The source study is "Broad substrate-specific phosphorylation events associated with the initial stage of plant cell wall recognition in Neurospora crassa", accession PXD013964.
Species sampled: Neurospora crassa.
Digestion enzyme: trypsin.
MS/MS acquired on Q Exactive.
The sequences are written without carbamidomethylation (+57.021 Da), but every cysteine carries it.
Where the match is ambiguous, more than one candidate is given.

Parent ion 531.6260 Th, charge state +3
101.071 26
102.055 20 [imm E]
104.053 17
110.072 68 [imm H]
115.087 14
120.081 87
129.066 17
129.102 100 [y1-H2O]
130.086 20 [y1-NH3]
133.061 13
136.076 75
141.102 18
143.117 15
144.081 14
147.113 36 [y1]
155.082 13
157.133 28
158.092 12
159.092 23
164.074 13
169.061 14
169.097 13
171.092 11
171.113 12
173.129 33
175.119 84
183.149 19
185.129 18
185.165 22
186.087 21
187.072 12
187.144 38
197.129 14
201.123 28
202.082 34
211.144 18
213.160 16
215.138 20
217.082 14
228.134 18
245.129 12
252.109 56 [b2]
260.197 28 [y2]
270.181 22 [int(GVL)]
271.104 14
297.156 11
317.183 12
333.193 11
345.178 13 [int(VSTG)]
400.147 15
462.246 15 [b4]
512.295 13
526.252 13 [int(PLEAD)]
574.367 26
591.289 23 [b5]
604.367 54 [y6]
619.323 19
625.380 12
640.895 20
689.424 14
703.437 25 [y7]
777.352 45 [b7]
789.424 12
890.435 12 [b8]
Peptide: HNPLEADLVSTGVLK
Confidence: firm, 99%
Modified residues: none
Elemental formula: C70H117N19O23
Calculated mass: 1591.8570 Da
Matched intensity: 35%
Backbone bonds with an ion: 8 of 14
Protein match: Bystin (NCU08323, Q7SA65)
Residues: 13-27
Taxon: Neurospora crassa